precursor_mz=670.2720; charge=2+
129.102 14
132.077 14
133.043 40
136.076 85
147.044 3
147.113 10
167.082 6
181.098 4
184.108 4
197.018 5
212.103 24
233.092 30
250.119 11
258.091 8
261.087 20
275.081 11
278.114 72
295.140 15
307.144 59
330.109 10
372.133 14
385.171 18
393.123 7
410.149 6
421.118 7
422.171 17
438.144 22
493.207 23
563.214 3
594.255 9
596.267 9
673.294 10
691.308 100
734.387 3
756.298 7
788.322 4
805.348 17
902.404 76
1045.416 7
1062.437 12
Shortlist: {"YNC[Carbamidomethyl]PNPTADC[Carbamidomethyl]K": "almost certain"}
Chemical formula: C54H82N16O20S2; Precursor error: -2.9 ppm; Backbone bonds with an ion: 9 of 10; Source protein: CD59 glycoprotein (CD59, P13987); Neutral mass: 1338.529 Da; Order not shown by the fragments: Y1-N2
Annotated peaks:
- y1-H2O, 129.102
- immonium C(cam), 133.043
- immonium Y, 136.076
- y1, 147.113
- internal PN-CO, 184.108
- internal PN, 212.103
- a2, 250.119
- internal C[Carbamidomethyl]P, 258.091
- b2-NH3, 261.087
- internal NC[Carbamidomethyl], 275.081
- b2, 278.114
- y2, 307.144
- internal NC[Carbamidomethyl]P, 372.133
- internal PTAD, 385.171
- a3, 410.149
- b3-NH3, 421.118
- y3, 422.171
- b3, 438.144
- y4, 493.207
- y5, 594.255
- internal PNPTAD, 596.267
- y6-H2O, 673.294
- y6, 691.308
- y7-NH3, 788.322
- y7, 805.348
- y8, 902.404
- y9-NH3, 1045.416
- y9, 1062.437

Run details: The sample analysed here came from Homo sapiens. Sample details: material: sputum. Digestion: trypsin. The mass spectrometer was Q Exactive HF.